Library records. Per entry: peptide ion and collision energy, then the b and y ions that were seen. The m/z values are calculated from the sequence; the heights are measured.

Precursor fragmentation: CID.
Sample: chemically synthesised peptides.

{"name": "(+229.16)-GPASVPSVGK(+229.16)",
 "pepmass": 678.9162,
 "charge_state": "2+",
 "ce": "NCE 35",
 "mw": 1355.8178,
 "mz": [716.450, 641.382, 542.314, 433.297, 815.519, 1070.641, 902.551, 924.535, 287.192, 455.282, 376.276, 532.366, 619.398, 825.467, 981.557, 535.824, 973.588],
 "intensity": [999, 519, 320, 160, 100, 100, 80, 70, 60, 60, 50, 40, 40, 30, 30, 10, 10],
 "label": ["y5", "b5", "b4", "y2", "y6", "y9", "y7", "b8", "b1", "b3", "y1", "y3", "y4", "b7", "b9", "y9^2", "y8"]}

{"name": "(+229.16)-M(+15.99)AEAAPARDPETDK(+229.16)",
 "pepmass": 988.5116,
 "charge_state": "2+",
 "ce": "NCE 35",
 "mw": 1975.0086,
 "mz": [818.446, 1158.578, 816.412, 376.276, 800.412, 1600.747, 592.350, 1043.551, 1257.664, 1399.738],
 "intensity": [999, 799, 500, 400, 300, 300, 100, 100, 100, 100],
 "label": ["y5", "b9", "b6", "y1", "y13^2", "b13", "y3", "b8", "y9", "y11"]}

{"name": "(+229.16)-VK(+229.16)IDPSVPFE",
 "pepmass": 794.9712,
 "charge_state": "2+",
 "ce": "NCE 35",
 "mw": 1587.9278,
 "mz": [914.608, 1197.761, 599.384, 392.182, 675.335, 549.850, 721.445, 647.910, 295.129, 1098.692, 329.239, 491.250, 686.497, 506.334, 799.581, 1260.704, 578.282],
 "intensity": [999, 969, 663, 500, 357, 224, 224, 92, 51, 51, 41, 41, 41, 31, 20, 20, 10],
 "label": ["b4", "b7", "b7^2", "y3", "y6", "b6^2", "b9^2", "b8^2", "y2", "b6", "b1", "y4", "b2", "b5^2", "b3", "y9", "y5"]}

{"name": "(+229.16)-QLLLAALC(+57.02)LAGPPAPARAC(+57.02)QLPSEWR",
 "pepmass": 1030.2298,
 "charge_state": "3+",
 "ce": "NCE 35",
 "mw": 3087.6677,
 "mz": [1253.146, 1309.688, 1196.604, 1161.086, 1366.230, 1364.746, 1007.595, 584.397, 768.518, 697.481, 1208.182, 839.555, 952.639, 358.229, 471.313, 1457.785, 896.949, 1353.812, 361.198, 1125.567, 1296.791, 1112.670, 868.438, 989.010, 1151.640, 932.468, 1069.025, 674.326, 915.468, 1225.754, 787.410, 1087.611, 1373.674, 735.867, 1300.224, 819.912, 1075.499, 1146.536, 1256.708, 1302.637, 1618.955, 651.822, 687.341, 458.238, 490.241, 573.772, 577.273, 771.386, 1470.727],
 "intensity": [999, 869, 779, 636, 636, 519, 506, 415, 415, 350, 337, 324, 298, 285, 285, 285, 272, 246, 234, 234, 234, 195, 182, 182, 182, 169, 169, 143, 143, 130, 104, 91, 91, 65, 65, 52, 52, 52, 52, 52, 52, 39, 39, 26, 26, 26, 26, 26, 13],
 "label": ["y23^2", "y24^2", "y22^2", "y21^2", "y25^2", "b24^2", "b18^2", "b3", "b5", "b4", "b21^2", "b6", "b7", "b1", "b2", "b25^2", "y16^2", "b11", "y2", "y20^2", "b10", "b8", "y15^2", "y18^2", "b20^2", "y17^2", "y19^2", "y5", "y7", "b9", "y6", "b19^2", "y11", "y12^2", "b23^2", "y14^2", "y8", "y9", "b22^2", "y10", "b14", "y10^2", "y11^2", "y7^2", "y3", "y9^2", "y4", "y13^2", "y12"]}

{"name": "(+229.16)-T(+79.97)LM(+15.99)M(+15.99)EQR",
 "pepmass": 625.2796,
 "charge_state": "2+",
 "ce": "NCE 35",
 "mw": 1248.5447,
 "mz": [303.178, 839.375, 947.382, 411.184, 579.255, 671.304, 726.291, 1075.440, 432.220, 818.339, 524.268, 175.119, 290.131],
 "intensity": [999, 579, 559, 509, 340, 310, 200, 180, 160, 150, 140, 30, 10],
 "label": ["y2", "y6", "b5", "b1", "y4", "b3", "y5", "b6", "y3", "b4", "b2", "y1", "y4^2"]}

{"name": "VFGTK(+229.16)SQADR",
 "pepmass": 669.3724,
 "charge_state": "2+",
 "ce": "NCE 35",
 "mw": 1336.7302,
 "mz": [1163.626, 546.304, 619.838, 517.793, 576.274, 762.471, 582.317, 1091.601, 977.562, 489.242, 1048.599, 361.183, 849.503, 467.269, 247.144, 933.531, 290.146, 524.803, 304.166, 1034.579, 381.739, 405.213, 425.255],
 "intensity": [999, 729, 420, 170, 160, 140, 130, 130, 90, 80, 80, 70, 70, 60, 50, 40, 30, 30, 20, 20, 10, 10, 10],
 "label": ["b9", "y8^2", "y9^2", "y7^2", "y5", "b5", "b9^2", "y8", "b7", "y4", "b8", "y3", "b6", "y6^2", "b2", "y6", "y2", "b8^2", "b3", "y7", "b5^2", "b4", "b6^2"]}

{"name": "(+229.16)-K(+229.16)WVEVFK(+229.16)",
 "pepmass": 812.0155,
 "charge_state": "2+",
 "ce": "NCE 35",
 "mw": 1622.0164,
 "mz": [1036.603, 1001.618, 587.428, 1100.687, 1247.755, 622.413, 376.276, 523.344, 751.455, 850.524, 773.507, 872.576, 550.847, 501.313, 624.381],
 "intensity": [999, 919, 859, 659, 619, 599, 529, 529, 450, 420, 370, 360, 250, 160, 140],
 "label": ["y6", "b4", "b1", "b5", "b6", "y3", "y1", "y2", "y4", "y5", "b2", "b3", "b5^2", "b4^2", "b6^2"]}

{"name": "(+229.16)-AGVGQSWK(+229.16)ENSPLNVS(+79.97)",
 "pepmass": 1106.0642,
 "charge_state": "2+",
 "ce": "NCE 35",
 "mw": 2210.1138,
 "mz": [1013.560, 964.026, 907.004, 801.936, 785.379, 1602.864, 758.420, 1401.789, 955.964, 609.264, 642.377, 729.409, 850.462, 877.919, 915.489, 1272.746, 1515.832, 457.297, 701.398, 636.877, 696.296, 1813.001],
 "intensity": [999, 519, 180, 80, 60, 60, 50, 50, 40, 30, 30, 30, 30, 30, 30, 30, 30, 20, 20, 10, 10, 10],
 "label": ["b15^2", "b14^2", "b13^2", "b11^2", "y11^2", "b11", "b10^2", "b9", "y15^2", "y5", "b5", "b6", "b12^2", "y13^2", "b7", "b8", "b10", "b3", "b9^2", "b8^2", "y6", "b13"]}